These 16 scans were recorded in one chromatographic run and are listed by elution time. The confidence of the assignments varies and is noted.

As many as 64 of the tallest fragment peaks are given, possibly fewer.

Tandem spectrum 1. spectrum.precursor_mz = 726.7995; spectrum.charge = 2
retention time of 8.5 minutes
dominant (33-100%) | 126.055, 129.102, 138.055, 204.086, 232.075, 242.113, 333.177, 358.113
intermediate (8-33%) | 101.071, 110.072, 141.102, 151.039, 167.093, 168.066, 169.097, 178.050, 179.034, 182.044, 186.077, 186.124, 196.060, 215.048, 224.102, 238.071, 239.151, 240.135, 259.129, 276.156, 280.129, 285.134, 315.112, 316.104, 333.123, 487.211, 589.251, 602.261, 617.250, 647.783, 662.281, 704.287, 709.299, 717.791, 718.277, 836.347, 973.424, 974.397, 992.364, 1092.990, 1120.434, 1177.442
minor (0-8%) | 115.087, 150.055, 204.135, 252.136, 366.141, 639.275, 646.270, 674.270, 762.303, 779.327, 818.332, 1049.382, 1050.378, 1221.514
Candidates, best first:
  AC[+57.0215]TFHSC[+57.0215]QQK[+57.0215]E 55%
  AC[+57.0215]TFH[+57.0215]SC[+57.0215]QQKE 15%
Explained peaks for the first candidate: y2 (333.177), y6 (836.347), y7 (973.424), y7++ (487.211), y9 (1221.514), b2 (232.075), b3 (333.123), b5 (617.250), b6 (704.287), b8 (992.364), b9 (1120.434), y6-H2O (818.332), y9-H2O++ (602.261), b3-H2O (315.112), a5 (589.251), prec-H2O++ (717.791), prec-NH3++ (718.277), immonium Q (101.071), immonium H (110.072)

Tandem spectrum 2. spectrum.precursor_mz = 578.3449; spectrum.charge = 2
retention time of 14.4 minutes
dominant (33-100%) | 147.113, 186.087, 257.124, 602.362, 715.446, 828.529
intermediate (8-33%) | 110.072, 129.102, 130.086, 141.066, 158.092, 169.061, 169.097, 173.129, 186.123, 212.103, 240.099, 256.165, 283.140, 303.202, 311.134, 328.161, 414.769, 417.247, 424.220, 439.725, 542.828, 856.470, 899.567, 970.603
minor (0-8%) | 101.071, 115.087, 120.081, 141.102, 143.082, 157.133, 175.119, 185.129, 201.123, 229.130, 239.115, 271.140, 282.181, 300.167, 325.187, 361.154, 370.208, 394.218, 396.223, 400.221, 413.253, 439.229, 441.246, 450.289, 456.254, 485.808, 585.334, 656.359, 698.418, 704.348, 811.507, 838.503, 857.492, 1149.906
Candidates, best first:
  ANAALLK[+57.0215]NGVK 90%
Modifications: carbamidomethylation on K7; Chemical formula: C50H90N16O15; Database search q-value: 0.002
Explained peaks: y1 (147.113), y3 (303.202), y4 (417.247), y5 (602.362), y6 (715.446), y7 (828.529), y7++ (414.769), y8 (899.567), y8++ (450.289), y9 (970.603), y9++ (485.808), y10++ (542.828), b2 (186.087), b3 (257.124), b4 (328.161), b5 (441.246), y1-H2O (129.102), y1-NH3 (130.086), y4-NH3 (400.221), y5-NH3 (585.334), y6-NH3 (698.418), y7-NH3 (811.507), b2-NH3 (169.061), b3-H2O (239.115), b3-NH3 (240.099), b4-NH3 (311.134), b5-NH3 (424.220), a2 (158.092), a3 (229.130), a4 (300.167), a5 (413.253), int AA-CO (115.087), int AA (143.082), int AL-CO (157.133), int AL (185.129), int AAL (256.165), int NGV (271.140), int NAAL (370.208), int K[+57.0215]NGV (456.254)

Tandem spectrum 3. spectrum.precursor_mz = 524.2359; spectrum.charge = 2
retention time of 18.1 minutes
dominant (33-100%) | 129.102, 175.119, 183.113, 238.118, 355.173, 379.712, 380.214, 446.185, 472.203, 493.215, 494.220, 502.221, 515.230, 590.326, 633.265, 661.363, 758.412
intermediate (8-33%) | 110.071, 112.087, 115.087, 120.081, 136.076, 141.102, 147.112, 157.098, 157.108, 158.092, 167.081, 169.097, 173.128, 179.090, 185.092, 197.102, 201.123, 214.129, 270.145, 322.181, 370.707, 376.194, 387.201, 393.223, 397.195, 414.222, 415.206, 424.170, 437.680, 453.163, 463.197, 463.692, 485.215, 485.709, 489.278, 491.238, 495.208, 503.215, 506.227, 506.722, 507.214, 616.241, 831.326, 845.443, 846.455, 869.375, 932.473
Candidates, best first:
  RTEMDAFR, carrying a sodium ion in place of a proton (+21.982 Da) at an undetermined site 70%
Explained peaks: y1 (175.119), y3 (393.223), y7++ (446.185), b3 (387.201), y1-H2O (157.108), y1-NH3 (158.092), y3-NH3 (376.194), prec-H2O++ (515.230), immonium R-NH3 (112.087), immonium F (120.081)

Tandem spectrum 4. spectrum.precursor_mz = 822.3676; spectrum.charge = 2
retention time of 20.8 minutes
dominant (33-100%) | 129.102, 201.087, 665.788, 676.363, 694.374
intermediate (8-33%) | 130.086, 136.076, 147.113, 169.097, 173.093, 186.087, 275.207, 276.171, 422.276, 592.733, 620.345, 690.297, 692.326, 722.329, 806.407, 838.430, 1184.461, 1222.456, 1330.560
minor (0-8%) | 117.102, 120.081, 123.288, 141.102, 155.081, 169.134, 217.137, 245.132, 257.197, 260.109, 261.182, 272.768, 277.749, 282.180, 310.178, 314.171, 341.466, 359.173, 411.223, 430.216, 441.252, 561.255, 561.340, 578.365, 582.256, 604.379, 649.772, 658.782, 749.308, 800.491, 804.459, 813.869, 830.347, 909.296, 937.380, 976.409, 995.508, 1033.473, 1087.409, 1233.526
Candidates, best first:
  AELPAADQC[+57.0215]EDFKK and a sodium ion in place of a proton (+21.982 Da), position not fixed by the fragments 90%
Explained peaks: y1 (147.113), y2 (275.207), y3 (422.276), y7 (976.409), y10 (1233.526), y11 (1330.560), y11++ (665.788), y12++ (722.329), b2 (201.087), b3 (314.171), b4 (411.223), b11 (1222.456), b13++ (749.308), y1-H2O (129.102), y1-NH3 (130.086), y2-H2O (257.197), y6-H2O (830.347), a2 (173.093), int LPA (282.180), immonium F (120.081)

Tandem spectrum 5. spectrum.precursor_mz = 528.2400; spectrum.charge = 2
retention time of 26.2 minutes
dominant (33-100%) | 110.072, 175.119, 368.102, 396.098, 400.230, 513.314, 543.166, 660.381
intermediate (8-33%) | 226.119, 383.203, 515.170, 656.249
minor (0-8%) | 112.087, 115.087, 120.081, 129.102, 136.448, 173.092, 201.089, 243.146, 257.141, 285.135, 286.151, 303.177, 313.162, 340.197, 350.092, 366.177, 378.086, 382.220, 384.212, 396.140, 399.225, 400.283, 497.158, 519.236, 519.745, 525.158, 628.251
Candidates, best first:
  C[+39.9949]DHFIPQR 75%
Explained peaks: y1 (175.119), y2 (303.177), y3 (400.230), y4 (513.314), y5 (660.381), y6++ (399.225), b3 (396.098), b4 (543.166), b5 (656.249), y2-NH3 (286.151), y3-H2O (382.220), y3-NH3 (383.203), b3-H2O (378.086), b4-H2O (525.158), a3 (368.102), a4 (515.170), a5 (628.251), prec-H2O++ (519.236), int PQ (226.119), int HF-CO (257.141), int HF (285.135), immonium H (110.072), immonium R-NH3 (112.087), immonium F (120.081)

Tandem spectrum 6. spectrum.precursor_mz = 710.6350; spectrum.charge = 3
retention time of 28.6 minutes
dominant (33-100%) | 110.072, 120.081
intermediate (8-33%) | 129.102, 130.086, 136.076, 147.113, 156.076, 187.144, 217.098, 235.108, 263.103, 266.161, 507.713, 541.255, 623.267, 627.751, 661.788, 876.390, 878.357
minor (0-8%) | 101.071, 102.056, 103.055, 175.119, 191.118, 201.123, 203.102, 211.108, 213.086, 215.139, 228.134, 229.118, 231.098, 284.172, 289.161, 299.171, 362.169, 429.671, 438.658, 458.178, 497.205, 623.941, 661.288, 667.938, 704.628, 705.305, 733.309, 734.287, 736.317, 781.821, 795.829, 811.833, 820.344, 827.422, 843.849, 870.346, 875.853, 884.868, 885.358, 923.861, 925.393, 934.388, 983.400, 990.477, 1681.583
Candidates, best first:
  FDVETQQGVPDYTAPC[+57.0215]HK and a calcium ion in place of two protons (+37.947 Da), position not fixed by the fragments 40%
Explained peaks: y1 (147.113), y2 (284.172), y4 (541.255), y7 (876.390), y14++ (820.344), y15++ (884.868), y16++ (934.388), y16+++ (623.267), b2 (263.103), b3 (362.169), y1-H2O (129.102), y1-NH3 (130.086), y2-H2O (266.161), y14-NH3++ (811.833), y15-H2O++ (875.853), y16-H2O++ (925.393), b17-H2O++ (983.400), a2 (235.108), prec-H2O+++ (704.628), int VE-CO (201.123), int ET-CO (203.102), int VE-H2O (211.108), int ET-H2O (213.086), int VE (229.118), int ET (231.098), immonium Q (101.071), immonium E (102.056), immonium H (110.072), immonium F (120.081), immonium Y (136.076)

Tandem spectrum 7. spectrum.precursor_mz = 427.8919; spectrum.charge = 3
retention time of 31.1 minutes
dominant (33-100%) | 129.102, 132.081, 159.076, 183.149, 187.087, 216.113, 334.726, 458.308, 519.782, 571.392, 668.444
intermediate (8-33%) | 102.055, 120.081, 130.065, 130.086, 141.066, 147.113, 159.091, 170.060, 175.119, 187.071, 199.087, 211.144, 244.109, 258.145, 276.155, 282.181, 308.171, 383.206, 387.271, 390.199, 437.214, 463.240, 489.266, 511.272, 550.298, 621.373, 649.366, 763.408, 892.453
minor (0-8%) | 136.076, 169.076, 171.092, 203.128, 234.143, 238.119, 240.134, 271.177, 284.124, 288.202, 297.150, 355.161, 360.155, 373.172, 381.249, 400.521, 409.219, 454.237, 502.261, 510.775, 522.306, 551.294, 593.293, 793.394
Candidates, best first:
  GWLH[+57.0215]ELVNEK 65%
  GWLHE[+57.0215]LVNEK 10%
Explained peaks for the first candidate: y1 (147.113), y2 (276.155), y3 (390.199), y4 (489.266), y7++ (463.240), y8++ (519.782), b2 (244.109), b6 (793.394), y1-H2O (129.102), y1-NH3 (130.086), y2-H2O (258.145), y3-NH3 (373.172), y3-NH3++ (187.087), y7-H2O++ (454.237), y8-H2O++ (510.775), y8-NH3++ (511.272), a2 (216.113), int LH[+57.0215]E (437.214), int LH[+57.0215]EL (550.298), immonium E (102.055), immonium W (159.091)

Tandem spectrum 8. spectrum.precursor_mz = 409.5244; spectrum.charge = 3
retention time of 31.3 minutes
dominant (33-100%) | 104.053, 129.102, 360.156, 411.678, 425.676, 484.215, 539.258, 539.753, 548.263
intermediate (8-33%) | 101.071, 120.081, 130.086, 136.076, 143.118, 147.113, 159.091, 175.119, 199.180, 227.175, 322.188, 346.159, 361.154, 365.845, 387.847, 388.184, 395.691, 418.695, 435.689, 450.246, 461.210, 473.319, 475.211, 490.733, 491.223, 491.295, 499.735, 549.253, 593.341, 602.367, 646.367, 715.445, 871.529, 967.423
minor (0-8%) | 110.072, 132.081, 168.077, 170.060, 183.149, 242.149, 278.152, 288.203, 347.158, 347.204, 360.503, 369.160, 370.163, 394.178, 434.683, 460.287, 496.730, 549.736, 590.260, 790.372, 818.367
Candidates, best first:
  MPLQVNEVMK plus a calcium ion in place of two protons (+37.947 Da), site not determined 40%
Explained peaks: y1 (147.113), y2 (278.152), y8++ (499.735), y9++ (548.263), y9+++ (365.845), y1-H2O (129.102), y1-NH3 (130.086), y6-H2O++ (370.163), y7-NH3++ (434.683), y8-H2O++ (490.733), y8-NH3++ (491.223), y9-H2O++ (539.258), y9-NH3++ (539.753), immonium Q (101.071), immonium M (104.053)

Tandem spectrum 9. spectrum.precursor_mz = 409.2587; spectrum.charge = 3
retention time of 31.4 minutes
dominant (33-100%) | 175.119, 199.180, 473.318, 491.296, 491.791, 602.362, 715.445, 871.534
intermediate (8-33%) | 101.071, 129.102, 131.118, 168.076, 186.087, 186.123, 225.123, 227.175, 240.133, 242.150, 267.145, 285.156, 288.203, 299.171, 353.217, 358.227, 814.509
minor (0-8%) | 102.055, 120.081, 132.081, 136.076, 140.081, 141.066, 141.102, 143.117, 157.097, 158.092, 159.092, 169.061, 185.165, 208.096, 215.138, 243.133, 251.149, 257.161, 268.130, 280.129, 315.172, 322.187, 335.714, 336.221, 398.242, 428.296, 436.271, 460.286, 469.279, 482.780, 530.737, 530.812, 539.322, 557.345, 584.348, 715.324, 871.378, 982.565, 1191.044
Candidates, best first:
  ILQGVLEK[+57.0215]IR 75%
Explained peaks: y1 (175.119), y2 (288.203), y3 (473.318), y4 (602.362), y5 (715.445), y5++ (358.227), y6 (814.509), y7 (871.534), y7++ (436.271), b2 (227.175), y1-NH3 (158.092), y4-H2O (584.348), y8-NH3 (982.565), y8-H2O++ (491.296), y8-NH3++ (491.791), a2 (199.180), int GV-CO (129.102), int GV (157.097), int QG (186.087), int LE-CO (215.138), int LE-H2O (225.123), int LQ (242.150), int LE (243.133), int QGV (285.156), int LQG (299.171), int LQGV (398.242), immonium Q (101.071), immonium E (102.055)

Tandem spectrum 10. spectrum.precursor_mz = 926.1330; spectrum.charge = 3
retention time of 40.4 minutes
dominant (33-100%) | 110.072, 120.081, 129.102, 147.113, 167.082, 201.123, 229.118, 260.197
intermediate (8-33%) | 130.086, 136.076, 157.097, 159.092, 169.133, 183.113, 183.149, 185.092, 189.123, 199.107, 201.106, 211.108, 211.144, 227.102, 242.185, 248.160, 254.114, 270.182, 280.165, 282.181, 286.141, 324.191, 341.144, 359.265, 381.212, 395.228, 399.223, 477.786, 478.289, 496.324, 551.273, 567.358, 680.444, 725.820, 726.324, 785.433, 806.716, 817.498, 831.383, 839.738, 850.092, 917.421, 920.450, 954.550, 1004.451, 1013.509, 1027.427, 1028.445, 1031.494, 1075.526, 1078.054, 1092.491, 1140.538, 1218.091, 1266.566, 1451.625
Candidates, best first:
  EVLGVEGPIDAAFVC[+57.0215]QDHHIAHVIK, carrying a sodium ion in place of a proton (+21.982 Da) at an undetermined site 90%
Protein match: Hemopexin (hpxa, A0A1S3PQV6)
Explained peaks: y1 (147.113), y2 (260.197), y3 (359.265), y4 (496.324), y5 (567.358), y6 (680.444), y7 (817.498), y8 (954.550), y8++ (477.786), y19++ (1075.526), y22++ (1218.091), y23+++ (850.092), b2 (229.118), b4 (399.223), b10 (1031.494), y1-H2O (129.102), y1-NH3 (130.086), y2-H2O (242.185), b2-H2O (211.108), b3-H2O (324.191), b4-H2O (381.212), a2 (201.123), prec-NH3+++ (920.450), int GV (157.097), int PI-CO (183.149), int PI (211.144), int VLG (270.182), int GVE (286.141), immonium H (110.072), immonium F (120.081), y8++ isotope (478.289)

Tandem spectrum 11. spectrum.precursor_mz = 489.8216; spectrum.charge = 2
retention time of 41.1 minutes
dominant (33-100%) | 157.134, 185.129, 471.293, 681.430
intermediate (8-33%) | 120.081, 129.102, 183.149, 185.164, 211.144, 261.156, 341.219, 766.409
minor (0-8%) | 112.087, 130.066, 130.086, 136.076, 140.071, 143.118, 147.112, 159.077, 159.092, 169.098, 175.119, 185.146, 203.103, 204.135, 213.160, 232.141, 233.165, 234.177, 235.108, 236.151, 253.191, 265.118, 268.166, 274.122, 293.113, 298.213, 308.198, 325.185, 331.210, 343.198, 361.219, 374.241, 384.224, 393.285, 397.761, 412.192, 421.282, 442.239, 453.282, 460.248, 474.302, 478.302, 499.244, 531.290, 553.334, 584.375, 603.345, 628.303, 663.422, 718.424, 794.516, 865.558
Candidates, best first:
  IAIPLPLGGK 99%
Modifications: none; Chemical formula: C47H83N11O11; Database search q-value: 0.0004; Specificity: one end was not made by the enzyme
Explained peaks: y1 (147.112), y2 (204.135), y3 (261.156), y4 (374.241), y5 (471.293), y5++ (236.151), y6 (584.375), y7 (681.430), y7++ (341.219), y8 (794.516), y8++ (397.761), y9 (865.558), b2 (185.129), b3 (298.213), y1-H2O (129.102), y1-NH3 (130.086), a2 (157.134), int IP-CO (183.149), int IP (211.144), int PLG (268.166), int PLP (308.198), int PLGG (325.185), int IPLP (421.282), int PLPLG (478.302)

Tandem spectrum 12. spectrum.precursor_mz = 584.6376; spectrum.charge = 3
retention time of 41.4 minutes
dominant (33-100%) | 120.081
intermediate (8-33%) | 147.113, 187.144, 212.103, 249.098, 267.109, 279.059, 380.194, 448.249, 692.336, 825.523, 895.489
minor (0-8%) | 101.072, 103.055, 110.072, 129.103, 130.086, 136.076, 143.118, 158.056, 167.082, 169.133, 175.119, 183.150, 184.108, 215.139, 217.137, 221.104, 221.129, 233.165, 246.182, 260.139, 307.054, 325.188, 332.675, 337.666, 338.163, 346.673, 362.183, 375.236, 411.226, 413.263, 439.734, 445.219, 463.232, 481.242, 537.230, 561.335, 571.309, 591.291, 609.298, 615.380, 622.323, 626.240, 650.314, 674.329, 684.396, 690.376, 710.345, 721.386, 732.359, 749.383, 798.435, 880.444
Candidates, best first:
  EHITQTFPNIN[-17.0265]DLVK 60%
  EHITQTFPN[-17.0265]INDLVK 10%
Explained peaks for the first candidate: y1 (147.113), y2 (246.182), y5 (571.309), y6 (684.396), y7 (798.435), y8 (895.489), y8++ (448.249), b2 (267.109), b3 (380.194), b4 (481.242), b5 (609.298), b6 (710.345), y1-H2O (129.103), y1-NH3 (130.086), y8-NH3++ (439.734), b2-H2O (249.098), b3-H2O (362.183), b4-H2O (463.232), b6-H2O (692.336), b6-H2O++ (346.673), int PN-CO (184.108), int IT-CO (187.144), int PN (212.103), int IT (215.139), int PNI (325.188), int PNIN[-17.0265]D (537.230), int PNIN[-17.0265]DL (650.314), immonium Q (101.072), immonium H (110.072), immonium F (120.081)

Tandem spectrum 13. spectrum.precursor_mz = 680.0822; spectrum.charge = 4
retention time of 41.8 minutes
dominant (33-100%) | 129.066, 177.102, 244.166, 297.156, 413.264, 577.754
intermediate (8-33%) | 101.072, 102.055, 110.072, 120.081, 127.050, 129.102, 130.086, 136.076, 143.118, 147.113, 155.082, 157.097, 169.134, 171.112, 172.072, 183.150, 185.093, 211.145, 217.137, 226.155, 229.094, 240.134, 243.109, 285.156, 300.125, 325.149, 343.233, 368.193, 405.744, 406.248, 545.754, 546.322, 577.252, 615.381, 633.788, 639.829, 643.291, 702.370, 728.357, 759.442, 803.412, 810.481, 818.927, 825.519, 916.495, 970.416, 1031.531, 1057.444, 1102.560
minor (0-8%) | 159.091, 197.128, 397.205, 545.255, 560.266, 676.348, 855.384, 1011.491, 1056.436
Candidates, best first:
  AGNGLE[+57.0215]SYTMAVNHLADLTTEEVPK 10%
  AGNGLESYTMAVNH[+57.0215]LADLTTEEVPK 10%
  AGNGLESYTM[+57.0215]AVNHLADLTTEEVPK 5%
Explained peaks for the first candidate: y1 (147.113), y2 (244.166), y3 (343.233), y6 (702.370), y7 (803.412), y8 (916.495), y9 (1031.531), y10 (1102.560), y15++ (818.927), b2 (129.066), b3 (243.109), b4 (300.125), y1-H2O (129.102), y1-NH3 (130.086), y2-H2O (226.155), a2 (101.072), int GNG (229.094), int NGL (285.156), immonium E (102.055), immonium H (110.072), immonium Y (136.076)

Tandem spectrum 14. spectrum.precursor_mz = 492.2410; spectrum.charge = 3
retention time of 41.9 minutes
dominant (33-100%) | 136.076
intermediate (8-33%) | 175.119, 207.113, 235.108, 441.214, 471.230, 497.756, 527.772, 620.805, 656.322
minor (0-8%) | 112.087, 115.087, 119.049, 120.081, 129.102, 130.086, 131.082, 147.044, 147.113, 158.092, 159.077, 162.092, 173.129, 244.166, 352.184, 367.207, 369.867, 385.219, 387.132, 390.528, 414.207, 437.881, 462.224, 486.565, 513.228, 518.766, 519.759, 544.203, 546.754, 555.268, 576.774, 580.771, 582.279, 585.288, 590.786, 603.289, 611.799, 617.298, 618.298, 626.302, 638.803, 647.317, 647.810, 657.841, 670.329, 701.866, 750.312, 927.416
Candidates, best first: no confident match

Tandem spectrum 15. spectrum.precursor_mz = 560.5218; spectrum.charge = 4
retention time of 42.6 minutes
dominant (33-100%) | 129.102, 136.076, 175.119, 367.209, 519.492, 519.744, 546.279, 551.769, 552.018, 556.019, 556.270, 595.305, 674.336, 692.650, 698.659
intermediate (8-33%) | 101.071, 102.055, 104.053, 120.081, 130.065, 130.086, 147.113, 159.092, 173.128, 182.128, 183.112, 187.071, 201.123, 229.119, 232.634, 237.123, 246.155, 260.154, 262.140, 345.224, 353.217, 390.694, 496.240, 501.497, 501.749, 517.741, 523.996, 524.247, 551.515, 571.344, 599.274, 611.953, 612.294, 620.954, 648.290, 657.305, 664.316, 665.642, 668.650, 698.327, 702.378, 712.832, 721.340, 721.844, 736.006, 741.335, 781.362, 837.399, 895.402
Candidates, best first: no peptide assigned

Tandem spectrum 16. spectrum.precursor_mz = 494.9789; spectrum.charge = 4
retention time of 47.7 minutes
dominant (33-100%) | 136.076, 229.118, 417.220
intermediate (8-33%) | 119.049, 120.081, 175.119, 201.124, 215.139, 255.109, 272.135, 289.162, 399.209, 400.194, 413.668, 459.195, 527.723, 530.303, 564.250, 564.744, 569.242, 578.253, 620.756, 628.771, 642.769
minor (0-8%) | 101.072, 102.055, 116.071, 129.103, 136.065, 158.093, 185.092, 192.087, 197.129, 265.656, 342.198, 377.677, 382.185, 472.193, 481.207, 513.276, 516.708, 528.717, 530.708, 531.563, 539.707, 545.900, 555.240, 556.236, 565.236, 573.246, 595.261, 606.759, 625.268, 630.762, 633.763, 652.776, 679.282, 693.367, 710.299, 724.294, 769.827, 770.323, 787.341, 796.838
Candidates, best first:
  VEIPSFDIDTEYLQNR and a calcium ion in place of two protons (+37.947 Da), position not fixed by the fragments 90%
Protein match: Apolipoprotein B-100 (apoba, A0A1S3SQ44)
Explained peaks: y1 (175.119), y2 (289.162), y3 (417.220), y4 (530.303), y4++ (265.656), y5 (693.367), y9++ (595.261), y10++ (652.776), y12++ (769.827), b2 (229.118), b3 (342.198), y1-NH3 (158.093), y2-NH3 (272.135), y3-H2O (399.209), y3-NH3 (400.194), y4-NH3 (513.276), a2 (201.124), int PS (185.092), immonium Q (101.072), immonium E (102.055), immonium F (120.081), immonium Y (136.076), y12++ isotope (770.323)

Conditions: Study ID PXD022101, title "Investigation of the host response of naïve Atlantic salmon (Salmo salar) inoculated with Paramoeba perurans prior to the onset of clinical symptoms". Sample from Salmo salar. Naive Atlantic salmon were challenged with the amoeba Paramoeba perurans, the cause of amoebic gill disease, and gill and serum were sampled from unchallenged controls and at 2, 3, 4, 7, 9, 11 and 14 days post-inoculation (four fish per timepoint). Label-free proteomics compared each timepoint with naive controls to characterise the early host immune response. This deposit holds serum runs only. Serum diluted in Tris/SDS buffer, reduced with DTT, FASP clean-up, iodoacetamide alkylation, trypsin digestion, C18 StageTip desalting; 60 min C18 nanoLC gradient, Q Exactive data-dependent top-12 HCD, label-free. Experimental condition: material: blood serum. enzyme=trypsin. The mass spectrometer used was Q Exactive, with HCD as the fragmentation method.